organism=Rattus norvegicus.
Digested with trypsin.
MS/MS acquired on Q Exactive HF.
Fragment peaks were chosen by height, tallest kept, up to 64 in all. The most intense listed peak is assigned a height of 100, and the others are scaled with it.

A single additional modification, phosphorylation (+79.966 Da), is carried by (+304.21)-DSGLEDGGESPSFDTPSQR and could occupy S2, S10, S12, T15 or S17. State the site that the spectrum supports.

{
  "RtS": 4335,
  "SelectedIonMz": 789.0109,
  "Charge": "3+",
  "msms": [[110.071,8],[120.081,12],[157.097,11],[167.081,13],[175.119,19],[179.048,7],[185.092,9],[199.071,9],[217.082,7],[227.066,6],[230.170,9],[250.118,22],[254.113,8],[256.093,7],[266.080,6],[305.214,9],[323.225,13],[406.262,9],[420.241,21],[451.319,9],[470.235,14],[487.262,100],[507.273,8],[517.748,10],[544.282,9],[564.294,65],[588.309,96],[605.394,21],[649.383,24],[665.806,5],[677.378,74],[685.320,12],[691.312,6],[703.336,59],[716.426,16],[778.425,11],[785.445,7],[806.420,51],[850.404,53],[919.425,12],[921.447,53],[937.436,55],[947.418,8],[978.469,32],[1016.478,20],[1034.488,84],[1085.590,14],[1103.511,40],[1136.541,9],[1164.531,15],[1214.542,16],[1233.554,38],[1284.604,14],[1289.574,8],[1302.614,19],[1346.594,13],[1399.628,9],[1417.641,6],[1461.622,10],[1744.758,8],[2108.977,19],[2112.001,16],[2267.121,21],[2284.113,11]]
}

The modification resides on S10; written in full, (+304.21)-DSGLEDGGES(+79.97)PSFDTPSQR. When tested against y9²⁺ at 517.748, y8 at 937.436 and y9 at 1034.488, the placement at S10 holds and the placement at S12 does not. Agreement with y5 at 588.309, y6 at 703.336 and y9 at 1034.488 is found for S10 but not for T15. Fits S10, not S17: y4 at 487.262, y5 at 588.309 and y9 at 1034.488.

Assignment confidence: 0.99
Peak assignments: 175.119: y1; 487.262: y4; 588.309: y5; 703.336: y6; 850.404: y7; 937.436: y8; 1034.488: y9; 517.748: y9²⁺; 420.241: b1; 507.273: b2; 564.294: b3; 677.378: b4; 806.420: b5; 921.447: b6; 978.469: b7; 1164.531: b9; 470.235: y4-NH3; 685.320: y6-H2O; 919.425: y8-H2O; 1016.478: y9-H2O; 1103.511: y10-H3PO4; 1289.574: y12-H3PO4; 1346.594: y13-H3PO4; 1461.622: y14-H3PO4; 1233.554: b10-H3PO4; 1417.641: b12-H3PO4; 649.383: a4; 778.425: a5; 1136.541: a9; 157.097: int PS-CO; 167.081: int PS-H2O; 185.092: int PS; 199.071: int DT-H2O; 217.082: int DT; 120.081: Imm-F; 305.214: intact tag